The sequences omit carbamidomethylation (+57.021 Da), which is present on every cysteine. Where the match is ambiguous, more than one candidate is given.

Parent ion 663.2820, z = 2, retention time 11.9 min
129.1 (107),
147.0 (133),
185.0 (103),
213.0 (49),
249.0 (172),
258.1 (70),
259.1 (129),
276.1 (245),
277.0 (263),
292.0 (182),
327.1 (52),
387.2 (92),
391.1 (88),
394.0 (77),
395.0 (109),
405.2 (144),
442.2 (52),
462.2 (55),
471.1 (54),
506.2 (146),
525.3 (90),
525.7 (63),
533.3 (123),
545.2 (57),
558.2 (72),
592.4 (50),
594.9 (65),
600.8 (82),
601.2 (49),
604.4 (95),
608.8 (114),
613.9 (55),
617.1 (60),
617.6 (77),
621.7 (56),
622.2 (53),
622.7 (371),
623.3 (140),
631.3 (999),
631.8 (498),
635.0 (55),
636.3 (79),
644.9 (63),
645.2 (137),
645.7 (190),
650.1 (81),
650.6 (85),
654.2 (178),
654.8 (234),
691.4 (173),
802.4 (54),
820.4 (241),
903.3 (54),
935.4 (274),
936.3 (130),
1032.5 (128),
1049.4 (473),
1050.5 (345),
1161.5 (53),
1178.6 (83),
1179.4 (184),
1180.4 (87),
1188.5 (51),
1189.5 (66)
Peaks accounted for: [(147.0, "y1"), (276.1, "y2"), (405.2, "y3"), (533.3, "y4"), (604.4, "y5"), (691.4, "y6"), (820.4, "y7"), (935.4, "y8"), (1049.4, "y9"), (525.3, "y9^2"), (1178.6, "y10"), (277.0, "b2"), (391.1, "b3"), (506.2, "b4"), (1179.4, "b10"), (129.1, "y1-18"), (258.1, "y2-18"), (387.2, "y3-18"), (802.4, "y7-18"), (617.1, "b5-18"), (903.3, "b8-18"), (249.0, "a2"), (259.1, "b2-18 or y2-17"), (1032.5, "y9-17 or b9-18"), (654.2, "precursor-18^2"), (936.3, "y8 M+1"), (1180.4, "b10 M+1")]
Proposed peptide: M[Oxidation]ENDESAKEEK
Conf.: 0.99
Mods: oxidation on M1
Molecular formula: C51H84N14O25S
Calculated mass: 1324.5453 Da
Precursor error: +3.1 ppm
Intensity explained: 45%
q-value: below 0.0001
Protein's organism: Homo sapiens
Measured neutral mass: 1324.549 Da
Stretches of unproven order: none

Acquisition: The sample material stems from Homo sapiens. Protease for the digest: trypsin. Acquisition: HCD on Orbitrap Fusion Lumos. Fragment tolerance: 0.5 m/z.